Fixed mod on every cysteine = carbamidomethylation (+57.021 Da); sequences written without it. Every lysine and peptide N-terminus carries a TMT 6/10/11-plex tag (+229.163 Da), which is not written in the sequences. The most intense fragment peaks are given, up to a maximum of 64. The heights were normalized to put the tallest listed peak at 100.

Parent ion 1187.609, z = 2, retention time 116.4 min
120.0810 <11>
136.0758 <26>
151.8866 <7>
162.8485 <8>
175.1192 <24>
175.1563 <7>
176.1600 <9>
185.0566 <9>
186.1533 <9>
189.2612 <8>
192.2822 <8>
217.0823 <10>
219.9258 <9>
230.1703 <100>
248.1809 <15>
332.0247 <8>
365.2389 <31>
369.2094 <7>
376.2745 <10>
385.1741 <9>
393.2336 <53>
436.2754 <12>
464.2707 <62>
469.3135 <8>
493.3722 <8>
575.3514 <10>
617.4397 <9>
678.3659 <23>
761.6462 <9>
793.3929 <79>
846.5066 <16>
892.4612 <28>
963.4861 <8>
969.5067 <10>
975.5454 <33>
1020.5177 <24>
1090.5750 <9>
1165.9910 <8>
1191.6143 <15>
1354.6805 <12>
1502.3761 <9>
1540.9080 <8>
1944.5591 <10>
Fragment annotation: 175.1192 (y1 +R), 575.3514 (y5), 846.5066 (y8 +IAS), 975.5454 (y9 +E), 1090.5750 (y10 +D), 1191.6143 (y11 +T), 1354.6805 (y12 +Y), 393.2336 (b1 +Y), 464.2707 (b2 +A), 678.3659 (b4 +VD), 793.3929 (b5 +D), 892.4612 (b6 +V), 1020.5177 (b7 +Q), 365.2389 (a1), 436.2754 (a2), 217.0823 (internal-TD), 136.0758 (Imm-Y), 230.1703 (intact tag)
Best match: YAVDDVQYTDEIASVLTSR (confident)
Share of listed intensity explained: 72%
Protein: Xaa-Pro dipeptidase (Pepd, Q11136)
Position in protein: 121-139
Species: Mus musculus
Residues whose order the peaks leave open: V3-D4, I12-S14, V15-S18

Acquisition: Derived from Mus musculus. Experimental condition: material: spinal cord, Triton X-100 insoluble fraction; extract: 0.5% Triton X-100 insoluble fraction. The proteins underwent trypsin digestion. Analysis was carried out on Orbitrap Fusion Lumos.